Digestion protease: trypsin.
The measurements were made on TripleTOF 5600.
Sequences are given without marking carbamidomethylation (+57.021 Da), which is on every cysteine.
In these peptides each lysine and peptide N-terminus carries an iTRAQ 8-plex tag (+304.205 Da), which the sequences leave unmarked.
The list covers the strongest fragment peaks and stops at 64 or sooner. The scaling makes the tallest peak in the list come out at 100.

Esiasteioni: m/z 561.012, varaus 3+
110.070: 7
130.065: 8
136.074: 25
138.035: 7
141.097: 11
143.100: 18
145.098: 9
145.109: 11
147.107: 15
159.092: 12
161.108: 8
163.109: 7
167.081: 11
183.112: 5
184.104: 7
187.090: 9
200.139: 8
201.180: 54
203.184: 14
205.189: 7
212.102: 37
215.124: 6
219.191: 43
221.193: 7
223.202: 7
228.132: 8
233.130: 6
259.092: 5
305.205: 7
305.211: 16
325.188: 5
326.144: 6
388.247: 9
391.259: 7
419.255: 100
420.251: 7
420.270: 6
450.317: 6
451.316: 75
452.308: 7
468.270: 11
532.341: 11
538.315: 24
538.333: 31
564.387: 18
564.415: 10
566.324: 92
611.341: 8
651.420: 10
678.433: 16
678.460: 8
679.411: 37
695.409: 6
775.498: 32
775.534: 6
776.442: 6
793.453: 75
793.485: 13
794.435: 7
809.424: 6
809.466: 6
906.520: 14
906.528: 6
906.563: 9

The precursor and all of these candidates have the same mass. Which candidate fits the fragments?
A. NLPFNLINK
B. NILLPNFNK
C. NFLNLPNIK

Answer: C
Matching the b and y ions to the spectrum gives 4 for A, 3 for B and 9 for C.

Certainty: very high
Fragment ions: int. PN 212.10; tag ion 305.21; int. NLP 325.19; y4 2+ 388.25; a1 391.26; b1 419.26; y1 451.32; a2 538.33; b2 566.32; a3 651.42; y3 678.43; b3 679.41; y4 775.50; b4 793.45; b5 906.53